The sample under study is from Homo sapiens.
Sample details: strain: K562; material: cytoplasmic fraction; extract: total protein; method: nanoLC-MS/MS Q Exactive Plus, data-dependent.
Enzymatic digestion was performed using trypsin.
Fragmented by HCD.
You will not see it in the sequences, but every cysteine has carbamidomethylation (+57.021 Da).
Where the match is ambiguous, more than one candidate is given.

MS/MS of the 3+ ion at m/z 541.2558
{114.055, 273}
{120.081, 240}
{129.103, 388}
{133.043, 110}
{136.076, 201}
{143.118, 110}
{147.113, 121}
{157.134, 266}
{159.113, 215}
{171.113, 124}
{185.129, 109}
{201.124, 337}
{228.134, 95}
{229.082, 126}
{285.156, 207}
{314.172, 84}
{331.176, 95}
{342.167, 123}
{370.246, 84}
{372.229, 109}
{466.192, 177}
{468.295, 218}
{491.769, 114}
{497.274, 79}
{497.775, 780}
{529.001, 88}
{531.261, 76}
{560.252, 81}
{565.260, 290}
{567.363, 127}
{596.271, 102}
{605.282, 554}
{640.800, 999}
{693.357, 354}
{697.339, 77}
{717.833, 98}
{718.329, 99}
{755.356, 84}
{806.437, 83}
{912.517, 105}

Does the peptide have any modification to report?
Yes, the peptide is modified: acetylation on the N-terminus.

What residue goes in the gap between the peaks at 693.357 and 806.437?
A gap of 113.080 fits leucine or isoleucine (L/I), residue mass 113.084.

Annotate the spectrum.
ion	m/z
y3	466.192
y4	565.260
y5	693.357
y6	806.437
y9++	605.282
y10++	640.800
y11++	697.339
b1	114.055
b2	229.082
b3	342.167
y9-H2O++	596.271
a3	314.172
internal-LA-CO	157.134
internal-LA	185.129
internal-NI	228.134
imm C(cam)	133.043

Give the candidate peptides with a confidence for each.
(ac)-ADLAECNIKVMCR (prob. 99%)

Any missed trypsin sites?
1 in total, after K9.

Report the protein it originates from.
Kinesin-1 heavy chain (KIF5B, P33176), residues 2 to 14.

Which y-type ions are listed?
y3, y4, y5, y6, y9, y10 and y11.

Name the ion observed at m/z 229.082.
m/z 229.082 is identified as b2, representing the first 2 residues (AD), charge 1+.